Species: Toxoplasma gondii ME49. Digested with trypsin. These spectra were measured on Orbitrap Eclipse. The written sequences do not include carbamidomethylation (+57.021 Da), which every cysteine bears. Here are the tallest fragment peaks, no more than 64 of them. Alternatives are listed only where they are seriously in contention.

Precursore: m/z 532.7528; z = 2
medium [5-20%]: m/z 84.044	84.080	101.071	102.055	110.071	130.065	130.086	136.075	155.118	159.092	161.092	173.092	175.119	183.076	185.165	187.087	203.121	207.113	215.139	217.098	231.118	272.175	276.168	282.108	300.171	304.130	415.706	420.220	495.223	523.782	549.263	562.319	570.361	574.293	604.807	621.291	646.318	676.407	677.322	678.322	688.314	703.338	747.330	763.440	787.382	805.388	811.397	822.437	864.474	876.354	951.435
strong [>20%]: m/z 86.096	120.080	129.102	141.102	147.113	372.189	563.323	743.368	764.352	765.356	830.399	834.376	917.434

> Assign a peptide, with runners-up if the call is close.
FSSPDQVER
Assignment confidence: 99%

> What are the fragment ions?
{"84.044": "imm E-H2O", "101.071": "imm Q", "102.055": "imm E", "120.080": "imm F", "175.119": "y1", "207.113": "a2", "217.098": "b2-H2O", "304.130": "b3-H2O", "372.189": "y6++", "415.706": "y7++", "646.318": "y5", "743.368": "y6", "830.399": "y7", "917.434": "y8"}
Likely interfering peptide: LWSGAEASSR, 2+, precursor 532.26. Ions: b2 300.171, y4 420.220, y5 549.263, y7 677.322, y8 764.352